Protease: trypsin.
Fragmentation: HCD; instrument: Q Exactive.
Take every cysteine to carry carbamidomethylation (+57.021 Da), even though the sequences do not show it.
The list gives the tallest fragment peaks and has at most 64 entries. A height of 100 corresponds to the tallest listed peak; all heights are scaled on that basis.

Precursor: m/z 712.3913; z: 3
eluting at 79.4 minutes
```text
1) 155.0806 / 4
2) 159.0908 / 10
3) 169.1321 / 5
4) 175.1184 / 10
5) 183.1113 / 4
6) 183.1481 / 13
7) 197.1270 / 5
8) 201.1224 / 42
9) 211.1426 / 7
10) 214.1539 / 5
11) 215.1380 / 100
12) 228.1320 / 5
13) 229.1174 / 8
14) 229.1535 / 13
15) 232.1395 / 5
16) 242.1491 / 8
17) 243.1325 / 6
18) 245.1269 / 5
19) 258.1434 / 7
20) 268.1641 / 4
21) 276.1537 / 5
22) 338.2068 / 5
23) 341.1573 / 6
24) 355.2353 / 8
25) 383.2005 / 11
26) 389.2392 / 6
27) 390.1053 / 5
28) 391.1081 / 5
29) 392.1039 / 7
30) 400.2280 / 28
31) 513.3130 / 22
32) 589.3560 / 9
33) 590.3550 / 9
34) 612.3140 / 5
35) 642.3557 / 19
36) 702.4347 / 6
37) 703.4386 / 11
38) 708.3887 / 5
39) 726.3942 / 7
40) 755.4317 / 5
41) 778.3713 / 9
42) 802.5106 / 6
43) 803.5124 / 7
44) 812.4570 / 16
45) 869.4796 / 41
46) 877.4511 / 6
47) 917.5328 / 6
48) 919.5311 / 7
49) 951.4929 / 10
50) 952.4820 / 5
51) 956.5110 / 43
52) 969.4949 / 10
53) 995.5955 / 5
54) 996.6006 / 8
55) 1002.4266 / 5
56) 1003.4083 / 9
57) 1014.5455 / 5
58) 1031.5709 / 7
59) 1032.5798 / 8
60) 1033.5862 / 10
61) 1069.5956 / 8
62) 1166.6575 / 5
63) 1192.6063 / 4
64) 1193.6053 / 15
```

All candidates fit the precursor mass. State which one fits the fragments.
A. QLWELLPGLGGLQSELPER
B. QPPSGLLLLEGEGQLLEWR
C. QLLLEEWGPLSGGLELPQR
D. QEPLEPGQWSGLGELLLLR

C

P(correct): 0.99
Peak identities: 159.0908 -> Imm-W, 175.1184 -> y1, 214.1539 -> a2, 228.1320 -> int GGL, 242.1491 -> b2, 258.1434 -> int LSG, 268.1641 -> int GPL, 338.2068 -> b3-NH3, 341.1573 -> int WGP, 355.2353 -> b3, 383.2005 -> y3-NH3, 400.2280 -> y3, 513.3130 -> y4, 642.3557 -> y5, 708.3887 -> b6-H2O, 726.3942 -> b6, 755.4317 -> y6, 812.4570 -> y7, 869.4796 -> y8, 951.4929 -> b8-H2O, 952.4820 -> b8-NH3, 956.5110 -> y9, 969.4949 -> b8, 1069.5956 -> y10, 1166.6575 -> y11